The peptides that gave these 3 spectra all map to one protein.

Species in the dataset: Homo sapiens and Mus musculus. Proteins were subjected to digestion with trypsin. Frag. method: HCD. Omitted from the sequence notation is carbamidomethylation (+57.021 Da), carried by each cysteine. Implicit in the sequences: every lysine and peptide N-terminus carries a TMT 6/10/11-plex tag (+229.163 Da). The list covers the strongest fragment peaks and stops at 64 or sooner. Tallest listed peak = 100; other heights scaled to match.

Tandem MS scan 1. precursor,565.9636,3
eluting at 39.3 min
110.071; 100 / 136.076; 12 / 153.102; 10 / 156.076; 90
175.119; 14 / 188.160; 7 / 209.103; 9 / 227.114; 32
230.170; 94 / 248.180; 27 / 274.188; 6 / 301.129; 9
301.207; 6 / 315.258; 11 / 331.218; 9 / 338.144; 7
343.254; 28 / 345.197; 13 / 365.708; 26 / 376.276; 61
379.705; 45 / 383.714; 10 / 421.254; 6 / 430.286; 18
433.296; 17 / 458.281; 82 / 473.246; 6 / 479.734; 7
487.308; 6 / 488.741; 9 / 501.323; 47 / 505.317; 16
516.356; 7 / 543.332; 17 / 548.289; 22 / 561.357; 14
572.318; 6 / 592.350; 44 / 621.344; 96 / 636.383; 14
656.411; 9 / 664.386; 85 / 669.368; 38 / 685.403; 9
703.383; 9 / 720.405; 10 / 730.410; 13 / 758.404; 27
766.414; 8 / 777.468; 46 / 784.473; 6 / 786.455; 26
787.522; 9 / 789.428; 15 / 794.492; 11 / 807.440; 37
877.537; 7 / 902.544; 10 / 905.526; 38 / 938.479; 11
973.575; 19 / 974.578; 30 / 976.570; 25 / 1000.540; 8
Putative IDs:
* LDYHMSQSEK [0.99]
Assignments:
- Imm-H, 110.071
- Imm-Y, 136.076
- intact tag, 230.170
- int YH, 301.129
- a1, 315.258
- b1, 343.254
- y1, 376.276
- b4++, 379.705
- a2, 430.286
- b2, 458.281
- b6-H2O++, 479.734
- y2-H2O, 487.308
- b6++, 488.741
- y2, 505.317
- y3, 592.350
- b3, 621.344
- y4-NH3, 703.383
- y4, 720.405
- a4, 730.410
- b4, 758.404
- y5-H2O, 789.428
- y5, 807.440
- y6, 938.479

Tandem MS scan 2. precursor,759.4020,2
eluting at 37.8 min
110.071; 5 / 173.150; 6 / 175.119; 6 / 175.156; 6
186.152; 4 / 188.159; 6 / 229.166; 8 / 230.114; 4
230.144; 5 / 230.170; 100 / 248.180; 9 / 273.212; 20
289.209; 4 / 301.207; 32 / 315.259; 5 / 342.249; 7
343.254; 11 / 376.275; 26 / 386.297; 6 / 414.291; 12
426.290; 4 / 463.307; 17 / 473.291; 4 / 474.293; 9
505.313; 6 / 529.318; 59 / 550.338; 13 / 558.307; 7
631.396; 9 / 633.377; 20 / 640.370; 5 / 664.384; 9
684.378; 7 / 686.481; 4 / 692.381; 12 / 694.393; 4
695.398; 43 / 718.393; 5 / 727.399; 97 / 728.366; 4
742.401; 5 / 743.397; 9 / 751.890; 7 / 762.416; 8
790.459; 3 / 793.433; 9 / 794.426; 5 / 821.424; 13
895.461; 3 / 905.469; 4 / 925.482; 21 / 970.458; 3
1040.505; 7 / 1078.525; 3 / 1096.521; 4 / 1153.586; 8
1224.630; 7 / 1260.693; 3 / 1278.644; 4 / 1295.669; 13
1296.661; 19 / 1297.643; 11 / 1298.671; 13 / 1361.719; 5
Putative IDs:
* ALDYEM(ox)SSK [0.99]
Assignments:
- intact tag, 230.170
- a1, 273.212
- b1, 301.207
- y1, 376.275
- a2, 386.297
- b2, 414.291
- y2, 463.307
- b3, 529.318
- y3, 550.338
- y4-CH4SO, 633.377
- a4, 664.384
- b4, 692.381
- precursor-CH4SO++, 727.399
- y5-CH4SO, 762.416
- a5, 793.433
- b5, 821.424
- y6-CH4SO, 925.482
- y7-CH4SO, 1040.505
- b8-CH4SO, 1078.525
- y8-CH4SO, 1153.586

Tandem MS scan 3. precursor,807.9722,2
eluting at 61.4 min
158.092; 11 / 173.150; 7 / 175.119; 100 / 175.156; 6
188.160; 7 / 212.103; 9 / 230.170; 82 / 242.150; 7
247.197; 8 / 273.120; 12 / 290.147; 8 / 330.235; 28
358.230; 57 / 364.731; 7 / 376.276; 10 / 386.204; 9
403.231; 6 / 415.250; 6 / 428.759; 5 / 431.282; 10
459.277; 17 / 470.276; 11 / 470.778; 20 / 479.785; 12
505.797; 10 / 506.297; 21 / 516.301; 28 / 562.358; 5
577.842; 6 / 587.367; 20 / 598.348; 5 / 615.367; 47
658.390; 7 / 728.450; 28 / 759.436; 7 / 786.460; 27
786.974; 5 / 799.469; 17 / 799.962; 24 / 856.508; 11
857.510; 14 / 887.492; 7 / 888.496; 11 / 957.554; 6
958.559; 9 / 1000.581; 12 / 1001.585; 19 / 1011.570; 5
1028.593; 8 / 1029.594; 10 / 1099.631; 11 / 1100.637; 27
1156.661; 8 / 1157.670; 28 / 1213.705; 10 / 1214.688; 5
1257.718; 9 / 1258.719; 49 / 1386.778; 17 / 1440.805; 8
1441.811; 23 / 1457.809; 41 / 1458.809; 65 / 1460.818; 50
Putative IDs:
* QTGVIQTAAILDR [0.99]
Assignments:
- y1-NH3, 158.092
- y1, 175.119
- intact tag, 230.170
- int IQ, 242.150
- y2-NH3, 273.120
- y2, 290.147
- a1, 330.235
- b1, 358.230
- y3-NH3, 386.204
- y3, 403.231
- a2, 431.282
- b2, 459.277
- b3, 516.301
- a4, 587.367
- b4-NH3, 598.348
- b4, 615.367
- y6, 658.390
- b5, 728.450
- y7, 759.436
- precursor-NH3++, 799.469
- b6, 856.508
- y8, 887.492
- b7, 957.554
- y9, 1000.581
- b8-NH3, 1011.570
- b8, 1028.593
- b9, 1099.631
- y11, 1156.661
- y12, 1257.718

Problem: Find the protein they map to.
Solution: Protocadherin Fat 4 (Fat4, Q2PZL6, Mus musculus).